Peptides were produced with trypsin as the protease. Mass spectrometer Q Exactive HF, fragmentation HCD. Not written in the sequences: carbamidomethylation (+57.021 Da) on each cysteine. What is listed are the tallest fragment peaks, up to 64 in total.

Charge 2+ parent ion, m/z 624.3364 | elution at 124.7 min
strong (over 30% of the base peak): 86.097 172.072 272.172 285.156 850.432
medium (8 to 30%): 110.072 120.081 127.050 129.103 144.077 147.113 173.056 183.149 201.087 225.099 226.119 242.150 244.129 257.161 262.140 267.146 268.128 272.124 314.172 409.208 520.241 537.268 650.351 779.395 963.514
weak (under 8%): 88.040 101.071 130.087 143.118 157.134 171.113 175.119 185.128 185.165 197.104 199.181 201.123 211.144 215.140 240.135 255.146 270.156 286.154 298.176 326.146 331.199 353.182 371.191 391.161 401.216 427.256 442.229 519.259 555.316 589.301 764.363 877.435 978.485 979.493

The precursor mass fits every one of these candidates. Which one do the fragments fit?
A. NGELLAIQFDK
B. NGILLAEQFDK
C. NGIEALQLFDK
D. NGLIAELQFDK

D, sequence NGLIAELQFDK.

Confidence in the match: secure, 99%
Peak annotations:
- 86.097: Imm-L/I
- 88.040: Imm-D
- 101.071: Imm-Q
- 120.081: Imm-F
- 129.103: y1-H2O
- 130.087: y1-NH3
- 143.118: int(GL-CO)
- 144.077: a2
- 147.113: y1
- 157.134: int(IA-CO)
- 171.113: int(GL)
- 172.072: b2
- 185.128: int(IA)
- 201.087: int(AE)
- 242.150: int(LQ)
- 244.129: y2-H2O
- 257.161: a3
- 262.140: y2
- 267.146: b3-H2O
- 268.128: b3-NH3
- 285.156: b3
- 314.172: int(IAE)
- 353.182: int(ELQ-H2O)
- 371.191: int(ELQ)
- 391.161: int(QFD)
- 409.208: y3
- 427.256: int(LIAE)
- 442.229: int(AELQ)
- 519.259: y4-H2O
- 520.241: y4-NH3
- 537.268: y4
- 650.351: y5
- 779.395: y6
- 850.432: y7
- 963.514: y8